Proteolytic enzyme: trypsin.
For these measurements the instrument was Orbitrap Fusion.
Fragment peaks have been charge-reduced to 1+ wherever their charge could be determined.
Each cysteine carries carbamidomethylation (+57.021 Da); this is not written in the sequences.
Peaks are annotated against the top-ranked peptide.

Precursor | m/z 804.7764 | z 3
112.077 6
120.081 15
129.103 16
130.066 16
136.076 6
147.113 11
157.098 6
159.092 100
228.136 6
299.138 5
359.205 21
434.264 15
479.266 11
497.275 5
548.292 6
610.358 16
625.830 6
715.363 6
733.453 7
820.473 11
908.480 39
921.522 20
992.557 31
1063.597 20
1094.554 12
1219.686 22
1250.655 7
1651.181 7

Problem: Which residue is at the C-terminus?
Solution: That is lysine (K).

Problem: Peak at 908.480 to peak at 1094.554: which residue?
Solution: With a residue mass of 186.079, tryptophan (W) matches the gap of 186.074.

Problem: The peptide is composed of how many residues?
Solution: 25 amino acid residues.

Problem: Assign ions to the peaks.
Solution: 129.103 [y(1)-H2O] | 147.113 [y(1)] | 157.098 [internal VG] | 159.092 [immonium W] | 228.136 [internal GVA] | 434.264 [y(4)] | 479.266 [b(6)-H2O] | 497.275 [b(6)] | 610.358 [b(7)] | 733.453 [y(7)] | 820.473 [y(8)] | 908.480 [b(10)] | 921.522 [y(9)] | 992.557 [y(10)] | 1063.597 [y(11)] | 1094.554 [b(11)] | 1219.686 [y(13)] | 1250.655 [b(13)]

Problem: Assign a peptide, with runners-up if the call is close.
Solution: LPAGGTLPSNWVGVAATSTVVSTVK
Confidence: 99%

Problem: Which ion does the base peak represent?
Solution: That's immonium W at m/z 159.092, in other words the immonium ion of tryptophan.

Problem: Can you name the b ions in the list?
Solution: b6, b7, b10, b11 and b13.

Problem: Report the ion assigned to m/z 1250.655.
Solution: It is b(13) at m/z 1250.655: the first 13 residues (LPAGGTLPSNWVG), charge 1+.